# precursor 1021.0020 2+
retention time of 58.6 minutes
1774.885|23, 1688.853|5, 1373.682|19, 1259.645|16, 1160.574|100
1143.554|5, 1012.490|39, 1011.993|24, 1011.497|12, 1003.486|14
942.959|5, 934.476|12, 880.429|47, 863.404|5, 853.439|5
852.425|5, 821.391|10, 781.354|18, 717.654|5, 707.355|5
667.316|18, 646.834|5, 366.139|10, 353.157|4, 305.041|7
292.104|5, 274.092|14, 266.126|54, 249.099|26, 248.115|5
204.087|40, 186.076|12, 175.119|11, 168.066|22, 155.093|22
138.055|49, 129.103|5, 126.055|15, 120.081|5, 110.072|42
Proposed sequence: HQSSNLNVPELNSINMSR at M+1
Match probability: 0.90
Could also be: none in contention
Elemental formula: C83H138N28O30S
Calculated mass: 2038.9854 Da
Matched intensity: 67%
Backbone bonds with an ion: 9 of 17
Source protein: Ran-binding protein 9 (RANBP9, Q96S59)
Residues: 532-549
Neutral mass: 2039.989 Da (M+1 peak)
Order not fixed by the main ion series: H1-Q2, S4-L6, P9-E10, S13-S17
Ions assigned: 110.072 imm(H); 175.119 y1; 248.115 b2-H2O; 249.099 b2-NH3; 266.126 b2; 353.157 b3; 667.316 b6; 707.355 y6; 781.354 b7; 821.391 y7; 863.404 b8-NH3; 880.429 b8; 934.476 y8; 942.959 y17-H2O^2; 1011.497 parent-H2O^2; 1011.993 parent-NH3^2; 1012.490 parent-NH3^2 13C; 1143.554 y10-NH3; 1160.574 y10; 1259.645 y11; 1373.682 y12; 1774.885 y16

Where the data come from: The sample analysed here came from Homo sapiens. Conditions of this sample: material: kidney tissue; method: LC-MS/MS, Q Exactive HF. Proteins were subjected to digestion with trypsin. MS/MS fragmentation: HCD.